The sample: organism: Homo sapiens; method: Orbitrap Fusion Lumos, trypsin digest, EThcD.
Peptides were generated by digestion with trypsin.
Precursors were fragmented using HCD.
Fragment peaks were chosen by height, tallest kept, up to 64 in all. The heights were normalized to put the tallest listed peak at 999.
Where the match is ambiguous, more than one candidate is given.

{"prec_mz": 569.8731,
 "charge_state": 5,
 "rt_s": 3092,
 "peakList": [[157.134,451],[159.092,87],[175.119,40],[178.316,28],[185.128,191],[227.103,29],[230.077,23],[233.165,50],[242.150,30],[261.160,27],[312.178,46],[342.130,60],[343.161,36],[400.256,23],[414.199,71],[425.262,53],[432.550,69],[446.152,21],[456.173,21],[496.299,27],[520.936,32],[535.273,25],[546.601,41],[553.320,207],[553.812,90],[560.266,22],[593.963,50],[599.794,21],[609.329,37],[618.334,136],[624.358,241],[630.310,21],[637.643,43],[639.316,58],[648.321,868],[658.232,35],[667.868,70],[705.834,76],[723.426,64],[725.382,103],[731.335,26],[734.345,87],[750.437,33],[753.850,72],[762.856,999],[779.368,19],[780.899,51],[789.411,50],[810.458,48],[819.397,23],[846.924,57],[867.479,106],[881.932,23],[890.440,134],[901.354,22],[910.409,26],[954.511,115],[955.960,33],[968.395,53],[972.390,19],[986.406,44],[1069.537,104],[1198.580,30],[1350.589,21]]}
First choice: IFSEQGSWMSDQDVEGGNKGHRPGVK
Estimated confidence: fairly high
Also possible: none
Modifications: none; Precursor error: +1.5 ppm; Matched intensity: 19%; Bond coverage: 11 of 25; Precursor neutral mass: 2844.329 Da
Identified fragments:
| m/z | ion |
|---|---|
| 618.334 | y12(2+) |
| 890.440 | y17(2+) |
| 725.382 | y14(2+) |
| 553.812 | y11(2+) |
| 159.092 | imm. W |
| 667.868 | y13(2+) |
| 846.924 | y16(2+) |
| 780.899 | y15-NH3(2+) |
| 593.963 | y17(3+) |
| 789.411 | y15(2+) |
| 233.165 | a2 |
| 637.643 | y18(3+) |
| 609.329 | y12-H2O(2+) |
| 750.437 | y7 |
| 955.960 | y18(2+) |
| 261.160 | b2 |
| 731.335 | b7-H2O |
| 881.932 | y17-NH3(2+) |
| 400.256 | y4 |